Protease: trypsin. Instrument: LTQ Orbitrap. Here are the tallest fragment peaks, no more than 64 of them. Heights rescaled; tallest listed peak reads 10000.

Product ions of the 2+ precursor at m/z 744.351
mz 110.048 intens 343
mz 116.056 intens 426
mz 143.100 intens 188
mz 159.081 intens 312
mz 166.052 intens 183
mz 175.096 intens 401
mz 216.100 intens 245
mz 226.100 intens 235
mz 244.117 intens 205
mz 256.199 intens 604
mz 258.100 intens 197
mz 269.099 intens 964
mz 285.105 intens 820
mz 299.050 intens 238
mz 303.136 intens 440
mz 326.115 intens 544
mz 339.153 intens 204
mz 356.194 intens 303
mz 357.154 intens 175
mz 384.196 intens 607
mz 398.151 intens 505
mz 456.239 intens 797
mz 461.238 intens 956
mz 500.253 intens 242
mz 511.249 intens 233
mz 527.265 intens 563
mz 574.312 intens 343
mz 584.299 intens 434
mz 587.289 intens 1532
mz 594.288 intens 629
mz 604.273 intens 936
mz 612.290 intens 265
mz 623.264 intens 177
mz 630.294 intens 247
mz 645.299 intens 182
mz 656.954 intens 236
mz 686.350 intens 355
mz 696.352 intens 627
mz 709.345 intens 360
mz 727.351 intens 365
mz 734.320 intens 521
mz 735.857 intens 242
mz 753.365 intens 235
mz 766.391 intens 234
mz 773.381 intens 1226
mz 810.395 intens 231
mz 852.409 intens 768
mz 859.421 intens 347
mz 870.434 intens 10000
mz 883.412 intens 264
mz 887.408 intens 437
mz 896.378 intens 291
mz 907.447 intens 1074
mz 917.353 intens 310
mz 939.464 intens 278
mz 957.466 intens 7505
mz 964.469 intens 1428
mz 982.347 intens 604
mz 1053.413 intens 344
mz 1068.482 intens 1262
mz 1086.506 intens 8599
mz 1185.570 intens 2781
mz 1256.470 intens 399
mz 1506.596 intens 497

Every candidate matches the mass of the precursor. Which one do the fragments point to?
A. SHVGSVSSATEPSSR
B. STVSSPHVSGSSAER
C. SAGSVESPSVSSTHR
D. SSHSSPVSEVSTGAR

Final answer: C, SAGSVESPSVSSTHR. b and y ions matched to peaks: 0 for A, 1 for B, 9 for C and 0 for D.

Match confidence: 0.99
Assignments: y8 870.434; y10 1086.506; y9 957.466; y11 1185.570; y5 587.289; y10-H2O 1068.482; y7 773.381; y6 686.350; y9-H2O 939.464; b10-H2O 883.412; b3 216.100; y4 500.253